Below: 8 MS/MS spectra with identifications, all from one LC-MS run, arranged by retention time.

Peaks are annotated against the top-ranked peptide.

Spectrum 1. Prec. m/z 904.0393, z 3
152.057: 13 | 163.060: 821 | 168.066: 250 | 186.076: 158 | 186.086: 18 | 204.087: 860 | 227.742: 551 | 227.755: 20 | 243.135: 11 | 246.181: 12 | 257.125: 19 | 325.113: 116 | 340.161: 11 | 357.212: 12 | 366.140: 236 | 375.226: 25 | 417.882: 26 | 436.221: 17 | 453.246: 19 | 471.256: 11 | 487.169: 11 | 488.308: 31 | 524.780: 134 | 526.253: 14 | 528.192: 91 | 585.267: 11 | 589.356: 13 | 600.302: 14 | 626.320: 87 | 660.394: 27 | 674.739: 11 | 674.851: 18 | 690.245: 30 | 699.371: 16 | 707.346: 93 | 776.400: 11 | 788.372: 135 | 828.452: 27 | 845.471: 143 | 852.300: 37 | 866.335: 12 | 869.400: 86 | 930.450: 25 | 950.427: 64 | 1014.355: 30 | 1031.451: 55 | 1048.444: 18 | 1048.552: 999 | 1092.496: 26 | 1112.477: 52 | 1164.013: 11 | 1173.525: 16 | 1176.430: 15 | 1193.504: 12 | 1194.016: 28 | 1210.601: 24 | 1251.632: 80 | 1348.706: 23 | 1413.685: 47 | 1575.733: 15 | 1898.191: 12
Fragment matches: y2 at 246.181, y3 at 375.226, y4 at 488.308, y5 at 589.356, y6 at 660.394, b2 at 186.086, b3 at 257.125, b5 at 471.256, b6 at 600.302, b7 at 699.371, y3-H2O at 357.212, b4-H2O at 340.161, b5-H2O at 453.246, ox HexNAc-2H2O at 168.066, ox HexNAc-H2O at 186.076, ox HexNAc at 204.087, ox HexHexNAc at 366.140, Y2+++ at 417.882, Y1++ at 524.780, ox Hex2HexNAc at 528.192, Y2++ at 626.320, Y3++ at 707.346, Y4++ at 788.372, Y0 at 845.471, Y5++ at 869.400, Y1 at 1048.552, Y2 at 1251.632, Y3 at 1413.685, Y4 at 1575.733, internal IE at 243.135
Proposed peptide: AN(HexNAc2Hex9)ATIEVK 90%
Formula: C106H180N12O68

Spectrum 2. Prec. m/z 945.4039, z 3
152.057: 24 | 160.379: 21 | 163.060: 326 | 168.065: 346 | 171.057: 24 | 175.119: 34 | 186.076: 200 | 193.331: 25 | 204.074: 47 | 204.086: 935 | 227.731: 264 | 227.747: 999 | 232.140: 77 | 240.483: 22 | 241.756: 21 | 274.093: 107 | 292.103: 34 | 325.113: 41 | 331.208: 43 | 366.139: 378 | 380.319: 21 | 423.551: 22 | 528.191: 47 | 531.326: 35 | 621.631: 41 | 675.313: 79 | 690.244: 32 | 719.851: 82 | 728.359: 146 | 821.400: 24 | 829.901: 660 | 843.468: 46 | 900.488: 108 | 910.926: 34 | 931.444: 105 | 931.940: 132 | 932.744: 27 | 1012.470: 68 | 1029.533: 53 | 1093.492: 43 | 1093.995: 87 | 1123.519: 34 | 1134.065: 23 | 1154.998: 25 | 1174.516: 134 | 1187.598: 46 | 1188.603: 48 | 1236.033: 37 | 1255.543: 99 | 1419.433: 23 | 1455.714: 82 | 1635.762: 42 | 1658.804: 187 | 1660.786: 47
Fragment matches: y1 at 175.119, y2 at 232.140, y3 at 331.208, y5 at 531.326, y8 at 843.468, y9 at 900.488, y10 at 1029.533, y12 at 1187.598, ox HexNAc-2H2O at 168.065, ox HexNAc-H2O at 186.076, ox HexNAc at 204.086, ox HexHexNAc at 366.139, ox Hex2HexNAc at 528.191, Y3+++ at 675.313, Y0++ at 728.359, Y1++ at 829.901, Y2++ at 931.444, Y3++ at 1012.470, Y4++ at 1093.492, Y5++ at 1174.516, Y0 at 1455.714, Y1 at 1658.804, Y2++ 13C at 931.940, Y4++ 13C at 1093.995, y12 13C at 1188.603
Proposed peptide: GPNGTEGPSQTVVGR carrying about 1378 Da of N-glycan of unsettled composition 90%

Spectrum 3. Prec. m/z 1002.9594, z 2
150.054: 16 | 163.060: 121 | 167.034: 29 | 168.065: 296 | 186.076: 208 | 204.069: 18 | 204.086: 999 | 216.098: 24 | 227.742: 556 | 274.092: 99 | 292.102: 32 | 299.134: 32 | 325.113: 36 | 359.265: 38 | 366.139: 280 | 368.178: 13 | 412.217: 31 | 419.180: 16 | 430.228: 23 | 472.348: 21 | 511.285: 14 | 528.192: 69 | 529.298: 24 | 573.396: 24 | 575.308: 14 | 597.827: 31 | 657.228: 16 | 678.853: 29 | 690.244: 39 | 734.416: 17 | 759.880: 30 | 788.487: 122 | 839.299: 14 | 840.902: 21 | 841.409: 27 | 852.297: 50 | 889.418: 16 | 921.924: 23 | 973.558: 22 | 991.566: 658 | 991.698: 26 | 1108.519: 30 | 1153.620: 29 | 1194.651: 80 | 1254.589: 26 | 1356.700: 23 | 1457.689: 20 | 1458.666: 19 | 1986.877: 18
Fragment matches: y3 at 359.265, y4 at 472.348, y5 at 573.396, b2 at 216.098, b4 at 430.228, b5 at 529.298, b3-H2O at 299.134, b4-H2O at 412.217, b5-H2O at 511.285, ox HexNAc-2H2O at 168.065, ox HexNAc-H2O at 186.076, ox HexNAc at 204.086, ox HexHexNAc at 366.139, ox Hex2HexNAc at 528.192, Y2++ at 597.827, Y3++ at 678.853, Y4++ at 759.880, Y0 at 788.487, Y5++ at 840.902, Y1 at 991.566, Y2 at 1194.651, Y3 at 1356.700, Y5++ 13C at 841.409
Proposed peptide: NTTIVLK, glycosylated (about 1216 Da of glycan, composition uncertain) 90%

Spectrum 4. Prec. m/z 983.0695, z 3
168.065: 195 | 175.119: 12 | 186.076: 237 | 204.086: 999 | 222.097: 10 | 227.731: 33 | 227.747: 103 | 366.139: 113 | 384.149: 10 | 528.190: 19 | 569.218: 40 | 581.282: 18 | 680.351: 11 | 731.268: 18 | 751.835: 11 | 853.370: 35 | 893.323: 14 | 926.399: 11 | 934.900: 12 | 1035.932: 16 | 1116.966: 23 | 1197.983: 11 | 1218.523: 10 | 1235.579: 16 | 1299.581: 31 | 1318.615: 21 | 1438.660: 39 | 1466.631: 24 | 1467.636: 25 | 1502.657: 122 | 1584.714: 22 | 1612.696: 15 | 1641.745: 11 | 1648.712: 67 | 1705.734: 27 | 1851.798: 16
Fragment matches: y1 at 175.119, y4 at 581.282, y5 at 680.351, ox HexNAc-2H2O at 168.065, ox HexNAc-H2O at 186.076, ox HexNAc at 204.086, ox HexHexNAc at 366.139, ox Hex2HexNAc at 528.190, Y1++ at 751.835, Y2++ at 853.370, Y2+Fuc++ at 926.399, Y0 at 1299.581, Y1 at 1502.657, Y1+Fuc at 1648.712, Y2 at 1705.734, Y2+Fuc at 1851.798
Proposed peptide: N(HexNAc5Hex3Fuc1)ATGM(ox)EVGWYR 90%
Formula: C120H187N21O62S

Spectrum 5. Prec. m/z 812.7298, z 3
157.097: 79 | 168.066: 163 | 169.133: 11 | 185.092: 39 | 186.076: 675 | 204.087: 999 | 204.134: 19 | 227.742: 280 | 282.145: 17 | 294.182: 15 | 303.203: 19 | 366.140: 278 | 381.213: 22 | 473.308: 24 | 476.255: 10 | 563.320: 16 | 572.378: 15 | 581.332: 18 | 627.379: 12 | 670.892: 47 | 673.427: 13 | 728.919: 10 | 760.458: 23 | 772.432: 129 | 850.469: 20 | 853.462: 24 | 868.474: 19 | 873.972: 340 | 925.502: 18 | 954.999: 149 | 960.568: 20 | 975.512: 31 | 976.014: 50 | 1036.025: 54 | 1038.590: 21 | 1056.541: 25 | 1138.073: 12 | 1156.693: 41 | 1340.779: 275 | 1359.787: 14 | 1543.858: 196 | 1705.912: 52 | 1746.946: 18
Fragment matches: y2 at 204.134, y3 at 303.203, y5 at 473.308, y6 at 572.378, y7 at 673.427, y8 at 760.458, y10 at 960.568, y12 at 1156.693, y13++ at 627.379, b2 at 185.092, b3 at 282.145, b4 at 381.213, b6 at 581.332, b9 at 868.474, b10 at 925.502, b11 at 1038.590, b6-H2O at 563.320, b9-H2O at 850.469, a2 at 157.097, ox HexNAc-2H2O at 168.066, ox HexNAc-H2O at 186.076, ox HexNAc at 204.087, ox HexHexNAc at 366.140, Y0++ at 670.892, Y1++ at 772.432, Y0 at 1340.779, Y1 at 1543.858, internal PPV at 294.182
Proposed peptide: SPPVSLSTVGIVGK + O-linked sugar of composition HexNAc3Hex3 (+1095.397 Da) (site open) 90%

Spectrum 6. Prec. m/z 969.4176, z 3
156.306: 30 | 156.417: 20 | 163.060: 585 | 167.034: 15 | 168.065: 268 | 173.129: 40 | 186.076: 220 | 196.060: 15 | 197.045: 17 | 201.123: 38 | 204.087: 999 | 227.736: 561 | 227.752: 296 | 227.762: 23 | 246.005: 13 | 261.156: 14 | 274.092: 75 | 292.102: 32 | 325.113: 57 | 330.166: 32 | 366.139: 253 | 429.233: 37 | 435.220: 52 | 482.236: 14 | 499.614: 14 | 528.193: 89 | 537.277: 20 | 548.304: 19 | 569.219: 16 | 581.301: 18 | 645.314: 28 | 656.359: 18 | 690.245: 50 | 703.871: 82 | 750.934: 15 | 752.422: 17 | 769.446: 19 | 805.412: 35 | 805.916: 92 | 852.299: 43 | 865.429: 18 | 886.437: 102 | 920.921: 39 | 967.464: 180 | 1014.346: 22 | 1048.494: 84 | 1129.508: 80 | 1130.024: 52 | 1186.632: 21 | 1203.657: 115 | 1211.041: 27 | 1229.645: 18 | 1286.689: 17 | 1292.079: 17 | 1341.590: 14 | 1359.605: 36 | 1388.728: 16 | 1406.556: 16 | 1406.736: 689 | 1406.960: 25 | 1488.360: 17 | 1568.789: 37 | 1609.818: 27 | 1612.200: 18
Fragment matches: y2 at 261.156, y4 at 435.220, y5 at 548.304, b2 at 201.123, b3 at 330.166, b4 at 429.233, b6 at 656.359, b7 at 769.446, y6-NH3 at 645.314, b7-NH3 at 752.422, a2 at 173.129, ox HexNAc-2H2O at 168.065, ox HexNAc-H2O at 186.076, ox HexNAc at 204.087, ox HexHexNAc at 366.139, ox Hex2HexNAc at 528.193, Y2+++ at 537.277, Y1++ at 703.871, Y2++ at 805.412, Y3++ at 886.437, Y4++ at 967.464, Y5++ at 1048.494, Y0 at 1203.657, Y1 at 1406.736, Y2 at 1609.818
Proposed peptide: SLEVLNLSSNK plus an N-glycan near 1703 Da; its composition is open 90%

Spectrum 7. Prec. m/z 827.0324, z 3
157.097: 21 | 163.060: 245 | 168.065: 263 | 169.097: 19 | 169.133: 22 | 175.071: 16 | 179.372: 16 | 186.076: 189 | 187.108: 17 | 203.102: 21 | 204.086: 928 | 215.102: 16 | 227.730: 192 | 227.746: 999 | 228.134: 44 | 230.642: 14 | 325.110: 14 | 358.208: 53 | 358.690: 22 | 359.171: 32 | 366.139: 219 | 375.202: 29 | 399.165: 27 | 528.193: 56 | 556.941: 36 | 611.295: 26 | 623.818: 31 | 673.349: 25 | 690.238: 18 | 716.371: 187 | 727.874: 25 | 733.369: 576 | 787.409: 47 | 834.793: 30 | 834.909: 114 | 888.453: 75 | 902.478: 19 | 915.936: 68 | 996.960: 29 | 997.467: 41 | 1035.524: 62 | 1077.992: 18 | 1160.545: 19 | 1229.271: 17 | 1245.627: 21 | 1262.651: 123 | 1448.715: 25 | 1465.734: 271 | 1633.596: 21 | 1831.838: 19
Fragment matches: y3 at 358.208, y6 at 716.371, y6++ at 358.690, y7 at 787.409, y8 at 888.453, y9 at 1035.524, b2 at 228.134, b3 at 375.202, ox HexNAc-2H2O at 168.065, ox HexNAc-H2O at 186.076, ox HexNAc at 204.086, ox HexHexNAc at 366.139, ox Hex2HexNAc at 528.193, Y2+++ at 556.941, Y1++ at 733.369, Y2++ at 834.909, Y3++ at 915.936, Y4++ at 996.960, Y5++ at 1077.992, Y0 at 1262.651, Y1 at 1465.734, internal AP at 169.097, internal PFN at 359.171, Y4++ 13C at 997.467
Proposed peptide: IN(HexNAc2Hex5)FTAPFNPNK 90%
Formula: C105H163N17O51

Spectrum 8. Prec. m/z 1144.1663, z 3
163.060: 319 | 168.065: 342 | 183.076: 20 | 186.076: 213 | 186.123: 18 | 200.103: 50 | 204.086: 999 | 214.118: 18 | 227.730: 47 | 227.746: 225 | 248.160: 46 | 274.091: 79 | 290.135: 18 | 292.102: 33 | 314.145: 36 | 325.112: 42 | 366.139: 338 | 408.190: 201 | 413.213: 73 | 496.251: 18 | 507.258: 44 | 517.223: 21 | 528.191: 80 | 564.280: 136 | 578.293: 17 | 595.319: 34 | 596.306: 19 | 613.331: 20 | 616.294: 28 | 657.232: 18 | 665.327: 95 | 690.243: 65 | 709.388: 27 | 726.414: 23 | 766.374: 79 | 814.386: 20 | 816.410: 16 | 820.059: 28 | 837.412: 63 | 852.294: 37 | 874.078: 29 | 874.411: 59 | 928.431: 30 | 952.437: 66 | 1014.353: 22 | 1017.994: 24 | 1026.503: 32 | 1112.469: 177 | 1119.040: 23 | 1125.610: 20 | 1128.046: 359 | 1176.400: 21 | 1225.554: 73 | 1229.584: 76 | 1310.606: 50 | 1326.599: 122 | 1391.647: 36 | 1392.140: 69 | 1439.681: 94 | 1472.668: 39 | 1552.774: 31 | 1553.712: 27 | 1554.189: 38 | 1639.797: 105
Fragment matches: y2 at 248.160, y3 at 408.190, y4 at 507.258, y5 at 564.280, y6 at 665.327, y7 at 766.374, y8 at 837.412, y9 at 952.437, y10 at 1112.469, y11 at 1225.554, y12 at 1326.599, y13 at 1439.681, y14 at 1552.774, y15 at 1639.797, b2 at 200.103, b3 at 314.145, b4 at 413.213, b6 at 613.331, b7 at 726.414, b2-NH3 at 183.076, b6-H2O at 595.319, b6-NH3 at 596.306, b7-NH3 at 709.388, ox HexNAc-2H2O at 168.065, ox HexNAc-H2O at 186.076, ox HexNAc at 204.086, ox HexHexNAc at 366.139, ox Hex2HexNAc at 528.191, Y2+++ at 820.059, Y3+++ at 874.078, Y0++ at 1026.503, Y1++ at 1128.046, Y2++ at 1229.584, Y3++ at 1310.606, Y4++ at 1391.647, Y5++ at 1472.668, internal NV-CO at 186.123, internal NV at 214.118, Y3+++ 13C at 874.411, Y4++ 13C at 1392.140
Proposed peptide: AQNVSILTLC(cam)DATTGVC(cam)TK carrying about 1378 Da of N-glycan of unsettled composition 90%

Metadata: The digest was prepared with trypsin. The fragmentation method was HCD.